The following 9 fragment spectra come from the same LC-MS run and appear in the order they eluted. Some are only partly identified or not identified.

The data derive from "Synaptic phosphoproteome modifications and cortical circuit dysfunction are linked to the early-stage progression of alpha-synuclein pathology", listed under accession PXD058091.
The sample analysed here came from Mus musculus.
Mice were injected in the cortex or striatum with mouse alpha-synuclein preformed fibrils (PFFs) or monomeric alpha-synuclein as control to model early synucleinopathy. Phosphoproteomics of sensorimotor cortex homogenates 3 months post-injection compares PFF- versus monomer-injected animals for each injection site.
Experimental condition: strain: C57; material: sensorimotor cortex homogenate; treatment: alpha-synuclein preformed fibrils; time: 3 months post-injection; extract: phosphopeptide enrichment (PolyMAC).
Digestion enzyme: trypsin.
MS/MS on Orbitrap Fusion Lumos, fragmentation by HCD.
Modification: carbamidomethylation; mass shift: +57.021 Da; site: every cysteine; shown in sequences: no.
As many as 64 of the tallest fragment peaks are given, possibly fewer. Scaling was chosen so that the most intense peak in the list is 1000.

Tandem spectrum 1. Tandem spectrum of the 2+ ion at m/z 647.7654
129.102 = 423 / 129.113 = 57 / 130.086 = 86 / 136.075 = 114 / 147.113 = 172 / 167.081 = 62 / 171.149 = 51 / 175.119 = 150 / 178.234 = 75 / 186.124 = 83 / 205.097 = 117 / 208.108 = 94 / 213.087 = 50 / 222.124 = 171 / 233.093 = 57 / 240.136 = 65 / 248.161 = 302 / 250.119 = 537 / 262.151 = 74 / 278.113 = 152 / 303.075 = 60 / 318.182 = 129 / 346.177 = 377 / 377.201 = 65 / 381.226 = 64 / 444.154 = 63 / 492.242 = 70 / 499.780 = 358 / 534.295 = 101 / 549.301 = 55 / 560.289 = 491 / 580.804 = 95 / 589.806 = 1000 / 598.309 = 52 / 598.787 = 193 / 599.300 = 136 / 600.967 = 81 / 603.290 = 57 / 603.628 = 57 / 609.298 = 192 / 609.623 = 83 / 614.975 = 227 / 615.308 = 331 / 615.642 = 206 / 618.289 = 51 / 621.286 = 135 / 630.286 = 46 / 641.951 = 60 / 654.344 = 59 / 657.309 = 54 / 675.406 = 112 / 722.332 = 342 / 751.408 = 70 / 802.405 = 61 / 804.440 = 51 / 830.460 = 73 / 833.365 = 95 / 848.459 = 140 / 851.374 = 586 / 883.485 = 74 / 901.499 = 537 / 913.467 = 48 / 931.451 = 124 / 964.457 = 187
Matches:
  S[Phospho]YIETETESR (0.99)
Modified residues: phosphorylation on S1
Formula: C50H80N13O25P
Explained intensity: 23%
Cleavages seen: 7 of 9
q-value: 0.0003
Protein's organism: Mus musculus
Order not shown by the fragments: S1-Y2, T7-E8
Fragment assignments:
* 175.119 = y1 +R
* 262.151 = y2 +S
* 492.242 = y4 +TE
* 621.286 = y5 +E
* 722.332 = y6 +T
* 851.374 = y7 +E
* 964.457 = y8 +I
* 444.154 = b3 +S[Phospho]YI
* 833.365 = y7-H2O
* 233.093 = b2-H3PO4
* 346.177 = b3-H3PO4
* 303.075 = a2
* 129.113 = immonium R
* 136.075 = immonium Y

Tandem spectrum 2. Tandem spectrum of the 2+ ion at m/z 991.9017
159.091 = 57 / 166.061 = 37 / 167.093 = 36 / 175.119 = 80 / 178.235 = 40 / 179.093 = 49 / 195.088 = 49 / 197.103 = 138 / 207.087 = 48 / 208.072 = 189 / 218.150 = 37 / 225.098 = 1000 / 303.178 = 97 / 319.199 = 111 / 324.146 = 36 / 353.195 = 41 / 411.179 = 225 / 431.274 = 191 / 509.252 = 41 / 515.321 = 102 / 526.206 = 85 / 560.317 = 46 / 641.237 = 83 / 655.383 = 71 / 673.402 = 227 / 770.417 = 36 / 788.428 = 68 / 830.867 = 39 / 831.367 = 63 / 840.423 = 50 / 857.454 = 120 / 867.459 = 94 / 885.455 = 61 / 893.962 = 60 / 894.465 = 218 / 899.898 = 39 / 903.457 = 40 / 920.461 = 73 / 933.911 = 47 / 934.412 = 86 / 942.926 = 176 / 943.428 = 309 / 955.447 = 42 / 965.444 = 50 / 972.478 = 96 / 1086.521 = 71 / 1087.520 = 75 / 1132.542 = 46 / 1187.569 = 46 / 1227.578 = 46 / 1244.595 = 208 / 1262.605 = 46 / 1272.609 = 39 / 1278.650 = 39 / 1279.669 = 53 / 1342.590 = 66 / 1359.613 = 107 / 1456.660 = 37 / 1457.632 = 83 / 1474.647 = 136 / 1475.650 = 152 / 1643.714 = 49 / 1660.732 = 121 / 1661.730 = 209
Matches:
  SHWDDGTNDS[Phospho]DLEKGAR (0.99)
Modified residues: phosphorylation on S10
Formula: C77H116N25O35P
Explained intensity: 59%
Cleavages seen: 10 of 16
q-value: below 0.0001
Protein's organism: Mus musculus
Order not shown by the fragments: S1-H2, G6-S10, G15-A16
Fragment assignments:
* 175.119 = y1 +R
* 303.178 = y3 +GA
* 431.274 = y4 +K
* 560.317 = y5 +E
* 673.402 = y6 +L
* 788.428 = y7 +D
* 225.098 = b2 +SH
* 411.179 = b3 +W
* 526.206 = b4 +D
* 641.237 = b5 +D
* 770.417 = y7-H2O
* 857.454 = y8-H3PO4
* 972.478 = y9-H3PO4
* 1086.521 = y10-H3PO4
* 1187.569 = y11-H3PO4
* 1244.595 = y12-H3PO4
* 1359.613 = y13-H3PO4
* 1474.647 = y14-H3PO4
* 1660.732 = y15-H3PO4
* 830.867 = y15-H3PO4 2+
* 207.087 = b2-H2O
* 197.103 = a2
* 324.146 = int. HW
* 159.091 = immonium W
* 831.367 = y15-H3PO4 2+ isotope
* 1087.520 = y10-H3PO4 isotope
* 1475.650 = y14-H3PO4 isotope
* 1661.730 = y15-H3PO4 isotope

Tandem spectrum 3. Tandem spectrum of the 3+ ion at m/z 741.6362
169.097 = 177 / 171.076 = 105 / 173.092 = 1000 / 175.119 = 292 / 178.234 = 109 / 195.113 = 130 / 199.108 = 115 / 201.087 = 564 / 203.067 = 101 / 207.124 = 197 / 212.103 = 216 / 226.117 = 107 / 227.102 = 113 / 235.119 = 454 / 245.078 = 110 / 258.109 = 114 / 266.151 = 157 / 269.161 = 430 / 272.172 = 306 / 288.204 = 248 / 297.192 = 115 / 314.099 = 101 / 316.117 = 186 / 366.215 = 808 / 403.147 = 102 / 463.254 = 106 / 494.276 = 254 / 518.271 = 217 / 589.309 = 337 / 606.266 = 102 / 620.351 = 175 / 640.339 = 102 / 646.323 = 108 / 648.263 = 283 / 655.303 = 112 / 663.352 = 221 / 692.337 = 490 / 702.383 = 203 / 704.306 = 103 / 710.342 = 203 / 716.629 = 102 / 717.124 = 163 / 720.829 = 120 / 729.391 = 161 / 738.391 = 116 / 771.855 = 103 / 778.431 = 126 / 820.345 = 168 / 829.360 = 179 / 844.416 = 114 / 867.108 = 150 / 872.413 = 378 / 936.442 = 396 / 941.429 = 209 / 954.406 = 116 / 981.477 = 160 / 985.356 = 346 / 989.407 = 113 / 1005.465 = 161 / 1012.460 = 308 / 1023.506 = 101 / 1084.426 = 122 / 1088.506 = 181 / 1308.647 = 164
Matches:
  AEDSYTSQHTS[Phospho]PESEGAPHL (0.90)
Modified residues: phosphorylation on S11
Formula: C89H132N25O40P
Explained intensity: 39%
Cleavages seen: 9 of 19
Protein's organism: Mus musculus
Order not shown by the fragments: A1-E2, T6-S11, P12-E13, S14-E15, G16-A17, H19-L20
Fragment assignments:
* 269.161 = y2 +HL
* 366.215 = y3 +P
* 494.276 = y5 +GA
* 710.342 = y7 +SE
* 936.442 = y9 +PE
* 829.360 = y15 2+
* 954.406 = y17 2+ +SY
* 201.087 = b2 +AE
* 316.117 = b3 +D
* 403.147 = b4 +S
* 692.337 = y7-H2O
* 1005.465 = y10-H3PO4
* 820.345 = y15-H2O 2+
* 173.092 = a2
* 226.117 = int. GAP
* 258.109 = int. EGA

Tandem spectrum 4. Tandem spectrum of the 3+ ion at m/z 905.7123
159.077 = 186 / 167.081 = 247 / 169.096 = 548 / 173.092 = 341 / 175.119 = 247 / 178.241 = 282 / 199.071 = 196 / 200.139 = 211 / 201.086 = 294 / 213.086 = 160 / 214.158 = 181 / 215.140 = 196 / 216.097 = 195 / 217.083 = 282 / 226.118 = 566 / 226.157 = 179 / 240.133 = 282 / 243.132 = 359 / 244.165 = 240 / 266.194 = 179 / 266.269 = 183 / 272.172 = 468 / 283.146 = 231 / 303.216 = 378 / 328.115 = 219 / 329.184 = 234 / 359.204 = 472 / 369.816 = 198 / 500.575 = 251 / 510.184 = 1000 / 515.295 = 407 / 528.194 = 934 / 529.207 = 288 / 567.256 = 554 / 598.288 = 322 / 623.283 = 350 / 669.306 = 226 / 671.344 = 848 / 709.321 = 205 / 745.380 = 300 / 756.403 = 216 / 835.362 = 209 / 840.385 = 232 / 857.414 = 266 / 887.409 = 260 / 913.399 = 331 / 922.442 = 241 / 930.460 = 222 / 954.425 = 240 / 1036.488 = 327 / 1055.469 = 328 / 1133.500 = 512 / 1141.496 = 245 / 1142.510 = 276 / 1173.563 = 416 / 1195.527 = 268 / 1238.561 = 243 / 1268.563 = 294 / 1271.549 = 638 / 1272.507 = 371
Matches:
  [Gln->pyro-Glu]-QAEDTISNASSQLSS[Phospho]PPTS[Phospho]PQSSPR (0.40)
  [Gln->pyro-Glu]-QAEDTISNASSQLS[Phospho]SPPTS[Phospho]PQSSPR (0.15)
  [Gln->pyro-Glu]-QAEDTISNASS[Phospho]QLSSPPTS[Phospho]PQSSPR (0.05)
  [Gln->pyro-Glu]-QAEDTISNASSQLSS[Phospho]PPT[Phospho]SPQSSPR (0.05)
  anything else (0.35)
Too few site-determining ions to place the modification firmly.
Fragment assignments for the first candidate:
* 175.119 = y1 +R
* 272.172 = y2 +P
* 359.204 = y3 +S
* 671.344 = y6 +PQS
* 1133.500 = y10
* 567.256 = y10 2+
* 528.194 = b5
* 913.399 = b9
* 510.184 = b5-H2O
* 329.184 = int. SQL

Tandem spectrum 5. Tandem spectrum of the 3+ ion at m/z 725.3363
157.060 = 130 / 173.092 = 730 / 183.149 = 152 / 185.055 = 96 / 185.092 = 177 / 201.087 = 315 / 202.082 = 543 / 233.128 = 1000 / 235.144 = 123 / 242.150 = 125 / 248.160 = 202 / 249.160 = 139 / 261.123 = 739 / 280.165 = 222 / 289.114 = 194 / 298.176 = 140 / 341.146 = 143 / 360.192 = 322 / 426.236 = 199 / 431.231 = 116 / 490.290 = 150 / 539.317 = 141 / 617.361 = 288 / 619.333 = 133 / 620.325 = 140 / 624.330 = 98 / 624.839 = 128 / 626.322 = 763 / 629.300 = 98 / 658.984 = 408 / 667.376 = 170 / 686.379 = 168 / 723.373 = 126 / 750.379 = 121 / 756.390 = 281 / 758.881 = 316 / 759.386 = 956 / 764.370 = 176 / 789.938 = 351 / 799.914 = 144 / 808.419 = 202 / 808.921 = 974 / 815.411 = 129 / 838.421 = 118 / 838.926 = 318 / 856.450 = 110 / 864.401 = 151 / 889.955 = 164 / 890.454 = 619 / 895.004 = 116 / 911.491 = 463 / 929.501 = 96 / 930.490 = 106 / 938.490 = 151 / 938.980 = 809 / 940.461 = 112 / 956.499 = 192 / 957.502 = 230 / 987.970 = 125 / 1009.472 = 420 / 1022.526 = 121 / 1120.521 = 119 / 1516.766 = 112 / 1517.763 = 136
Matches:
  AEPYVAS[Phospho]EYKTVHEELTK (0.85)
  AEPYVASEYKT[Phospho]VHEELTK (0.05)
Too few site-determining ions to place the modification firmly.
Modified residues: phosphorylation on S7
Formula: C94H145N22O35P
Explained intensity: 22%
Cleavages seen: 7 of 17
Protein's organism: Mus musculus
Order not shown by the fragments: A1-E2, P3-E8, Y9-K10, T11-V12, E15-L16, T17-K18
Fragment assignments for the first candidate:
* 248.160 = y2 +TK
* 490.290 = y4 +EL
* 619.333 = y5 +E
* 756.390 = y6 +H
* 956.499 = y8 +TV
* 624.330 = y10 2+ +YK
* 201.087 = b2 +AE
* 838.421 = y7-NH3
* 938.490 = y8-H2O
* 723.373 = y12-H3PO4 2+
* 1516.766 = y13-H3PO4
* 758.881 = y13-H3PO4 2+
* 808.419 = y14-H3PO4 2+
* 889.955 = y15-H3PO4 2+
* 1120.521 = b10-H3PO4
* 173.092 = a2
* 957.502 = y8 isotope
* 1517.763 = y13-H3PO4 isotope

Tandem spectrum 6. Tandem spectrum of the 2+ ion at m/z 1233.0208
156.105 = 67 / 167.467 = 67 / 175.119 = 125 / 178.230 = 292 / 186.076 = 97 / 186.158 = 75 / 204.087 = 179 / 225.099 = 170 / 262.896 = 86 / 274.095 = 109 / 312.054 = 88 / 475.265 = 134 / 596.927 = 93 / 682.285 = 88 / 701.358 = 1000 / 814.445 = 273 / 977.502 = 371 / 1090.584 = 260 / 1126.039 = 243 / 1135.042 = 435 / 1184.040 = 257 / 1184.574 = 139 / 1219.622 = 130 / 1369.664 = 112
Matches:
  HSSATES[Phospho]ADS[Phospho]IEIYIPEAQTR (0.25)
  HSS[Phospho]ATESADS[Phospho]IEIYIPEAQTR (0.20)
  HSS[Phospho]ATES[Phospho]ADSIEIYIPEAQTR (0.10)
  HSSAT[Phospho]ESADS[Phospho]IEIYIPEAQTR (0.10)
  anything else (0.35)
Too few site-determining ions to place the modification firmly.
Fragment assignments for the first candidate:
* 175.119 = y1 +R
* 475.265 = y4 +AQT
* 701.358 = y6 +PE
* 814.445 = y7 +I
* 977.502 = y8 +Y
* 1090.584 = y9 +I
* 1219.622 = y10 +E
* 225.099 = b2 +HS
* 682.285 = b7-H3PO4
* 1184.040 = precursor-H3PO4 2+

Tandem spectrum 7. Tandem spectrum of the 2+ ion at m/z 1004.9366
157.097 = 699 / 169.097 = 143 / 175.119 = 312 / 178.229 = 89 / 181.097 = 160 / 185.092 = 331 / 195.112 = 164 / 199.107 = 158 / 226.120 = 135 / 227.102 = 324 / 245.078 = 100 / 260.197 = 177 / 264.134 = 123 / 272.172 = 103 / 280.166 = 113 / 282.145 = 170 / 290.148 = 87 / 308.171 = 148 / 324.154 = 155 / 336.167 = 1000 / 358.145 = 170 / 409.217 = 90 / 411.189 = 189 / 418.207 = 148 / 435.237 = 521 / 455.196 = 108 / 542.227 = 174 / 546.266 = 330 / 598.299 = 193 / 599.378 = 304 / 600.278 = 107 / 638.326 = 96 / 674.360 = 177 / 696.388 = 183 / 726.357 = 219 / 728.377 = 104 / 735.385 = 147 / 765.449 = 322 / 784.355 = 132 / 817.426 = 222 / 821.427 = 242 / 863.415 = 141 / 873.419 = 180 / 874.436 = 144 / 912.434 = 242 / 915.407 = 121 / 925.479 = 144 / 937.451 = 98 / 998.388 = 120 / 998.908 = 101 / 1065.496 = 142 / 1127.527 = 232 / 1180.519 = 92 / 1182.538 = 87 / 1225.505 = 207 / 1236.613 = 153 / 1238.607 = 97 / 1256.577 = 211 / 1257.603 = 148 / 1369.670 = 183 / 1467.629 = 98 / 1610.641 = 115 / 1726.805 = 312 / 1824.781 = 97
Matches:
  SPPEMLESDCPS[Phospho]PLELK (0.99)
Modified residues: phosphorylation on S12
Formula: C82H134N19O33PS2
Explained intensity: 39%
Cleavages seen: 7 of 16
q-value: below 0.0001
Protein's organism: Mus musculus
Order not shown by the fragments: S1-P2, L6-E7, S8-S12, P13-E15, L16-K17
Fragment assignments:
* 260.197 = y2 +LK
* 599.378 = y5 +PLE
* 1225.505 = y10
* 1467.629 = y12 +LE
* 1824.781 = y15 +PEM
* 185.092 = b2 +SP
* 282.145 = b3 +P
* 411.189 = b4 +E
* 542.227 = b5 +M
* 784.355 = b7 +LE
* 765.449 = y7-H3PO4
* 925.479 = y8-H3PO4
* 1127.527 = y10-H3PO4
* 1256.577 = y11-H3PO4
* 1369.670 = y12-H3PO4
* 1726.805 = y15-H3PO4
* 912.434 = y16-H3PO4 2+
* 264.134 = b3-H2O
* 157.097 = a2
* 324.154 = int. PPE
* 358.145 = int. PEM
* 455.196 = int. PPEM

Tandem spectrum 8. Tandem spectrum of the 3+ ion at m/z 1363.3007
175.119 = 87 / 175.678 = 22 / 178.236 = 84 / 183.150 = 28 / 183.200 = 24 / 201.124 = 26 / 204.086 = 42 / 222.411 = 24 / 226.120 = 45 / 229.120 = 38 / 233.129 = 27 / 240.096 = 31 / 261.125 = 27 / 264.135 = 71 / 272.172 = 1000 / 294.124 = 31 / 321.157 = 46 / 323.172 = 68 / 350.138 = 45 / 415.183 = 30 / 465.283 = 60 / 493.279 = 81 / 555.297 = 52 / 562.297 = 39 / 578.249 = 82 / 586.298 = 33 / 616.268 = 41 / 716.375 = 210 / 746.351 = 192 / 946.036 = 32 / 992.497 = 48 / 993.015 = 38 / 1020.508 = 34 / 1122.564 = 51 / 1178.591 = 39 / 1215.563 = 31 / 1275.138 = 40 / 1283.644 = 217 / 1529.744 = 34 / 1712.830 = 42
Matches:
  DLYDAMPGS[Phospho]PPQGLPPQPYPIATHGGSIQYIPFDDPR (0.60)
  anything else (0.40)
Fragment assignments:
* 175.119 = y1 +R
* 272.172 = y2 +P
* 746.351 = y6
* 992.497 = y18 2+
* 1122.564 = y20 2+ +PY
* 1283.644 = y23 2+ +PPQ
* 229.120 = b2 +DL
* 578.249 = b5 +YDA
* 1275.138 = y23-NH3 2+
* 201.124 = a2
* 226.120 = int. PQ
* 233.129 = int. PY-CO
* 261.125 = int. PY
* 323.172 = int. PPQ
* 350.138 = int. YDA
* 493.279 = int. PPQGL

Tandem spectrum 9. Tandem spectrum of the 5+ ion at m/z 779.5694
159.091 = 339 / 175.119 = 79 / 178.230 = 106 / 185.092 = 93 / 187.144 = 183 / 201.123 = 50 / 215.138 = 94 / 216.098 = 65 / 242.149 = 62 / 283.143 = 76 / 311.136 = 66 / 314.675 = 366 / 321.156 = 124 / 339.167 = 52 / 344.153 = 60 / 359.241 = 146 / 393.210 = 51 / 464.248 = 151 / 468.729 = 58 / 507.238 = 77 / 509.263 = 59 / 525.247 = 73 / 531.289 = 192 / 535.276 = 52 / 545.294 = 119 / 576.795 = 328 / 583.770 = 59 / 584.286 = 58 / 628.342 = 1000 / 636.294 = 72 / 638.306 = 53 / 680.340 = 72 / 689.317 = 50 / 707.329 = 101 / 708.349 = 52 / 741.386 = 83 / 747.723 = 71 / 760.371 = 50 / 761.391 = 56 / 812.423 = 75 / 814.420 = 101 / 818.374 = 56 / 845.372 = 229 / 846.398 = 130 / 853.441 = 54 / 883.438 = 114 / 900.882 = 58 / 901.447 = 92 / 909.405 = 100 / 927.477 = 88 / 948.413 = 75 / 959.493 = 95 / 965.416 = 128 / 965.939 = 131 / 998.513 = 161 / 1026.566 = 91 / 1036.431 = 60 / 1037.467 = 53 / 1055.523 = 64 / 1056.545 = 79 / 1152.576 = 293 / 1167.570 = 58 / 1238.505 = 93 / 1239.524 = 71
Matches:
  TLYEEAEEASDISQQVANLAIS[Phospho]PTTPGPSWPGDALR (0.40)
  TLYEEAEEASDIS[Phospho]QQVANLAISPTTPGPSWPGDALR (0.25)
  TLYEEAEEASDISQQVANLAISPTT[Phospho]PGPSWPGDALR (0.15)
  TLYEEAEEASDISQQVANLAISPT[Phospho]TPGPSWPGDALR (0.05)
  anything else (0.15)
Too few site-determining ions to place the modification firmly.
Protein's organism: Mus musculus
Fragment assignments for the first candidate:
* 175.119 = y1 +R
* 359.241 = y3 +AL
* 531.289 = y5 +GD
* 628.342 = y6 +P
* 314.675 = y6 2+
* 814.420 = y7 +W
* 901.447 = y8 +S
* 998.513 = y9 +P
* 1055.523 = y10 +G
* 1152.576 = y11 +P
* 576.795 = y11 2+
* 215.138 = b2 +TL
* 507.238 = b4 +YE
* 636.294 = b5 +E
* 707.329 = b6 +A
* 965.416 = b8 +EE
* 1036.431 = b9 +A
* 1238.505 = b11 +SD
* 883.438 = y8-H2O
* 689.317 = b6-H2O
* 187.144 = a2
* 185.092 = int. PS
* 201.123 = int. IS
* 216.098 = int. SQ
* 339.167 = int. PGPS
* 525.247 = int. PGPSW
* 159.091 = immonium W